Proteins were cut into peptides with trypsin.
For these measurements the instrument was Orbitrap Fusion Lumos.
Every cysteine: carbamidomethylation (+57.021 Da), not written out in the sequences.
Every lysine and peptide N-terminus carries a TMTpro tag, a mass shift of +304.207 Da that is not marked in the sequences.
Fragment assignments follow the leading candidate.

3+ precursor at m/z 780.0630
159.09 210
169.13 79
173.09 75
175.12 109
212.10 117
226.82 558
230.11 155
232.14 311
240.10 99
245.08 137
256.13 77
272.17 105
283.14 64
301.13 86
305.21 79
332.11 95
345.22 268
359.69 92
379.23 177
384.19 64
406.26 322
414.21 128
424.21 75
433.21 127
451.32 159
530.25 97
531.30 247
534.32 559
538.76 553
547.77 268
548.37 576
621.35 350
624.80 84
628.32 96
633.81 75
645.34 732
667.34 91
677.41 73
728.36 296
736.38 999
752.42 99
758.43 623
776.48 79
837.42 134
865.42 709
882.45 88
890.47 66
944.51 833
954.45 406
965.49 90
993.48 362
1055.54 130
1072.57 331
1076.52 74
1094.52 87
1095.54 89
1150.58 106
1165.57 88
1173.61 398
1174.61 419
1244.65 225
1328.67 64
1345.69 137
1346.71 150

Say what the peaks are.
ion	m/z
y1	175.12
y2	232.14
y3	345.22
y4	531.30
y5	645.34
y6	758.43
y7	944.51
y8	1072.57
y9	1173.61
y10	1244.65
y11	1345.69
b1	406.26
b2	534.32
b3	621.35
b4	736.38
b5	865.42
b6	993.48
b7	1094.52
b8	1165.57
y5-NH3	628.32
y8-NH3	1055.54
y11-NH3	1328.67
b7-H2O	1076.52
a5	837.42
a6	965.49
internal TA	173.09
internal QT-H2O	212.10
internal QT	230.11
internal DE	245.08
internal NW	301.13
internal SDE	332.11
internal WIN	414.21
imm W	159.09
tag ion	305.21
y9 M+1	1174.61

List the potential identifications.
1. TQSDEQTATQWINWLGR | high

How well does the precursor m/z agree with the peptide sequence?
m/z calculated: 780.0631. Resulting error: -0.1 ppm.

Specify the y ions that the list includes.
y1, y2, y3, y4, y5, y6, y7, y8, y9, y10 and y11.

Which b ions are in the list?
b1, b2, b3, b4, b5, b6, b7 and b8.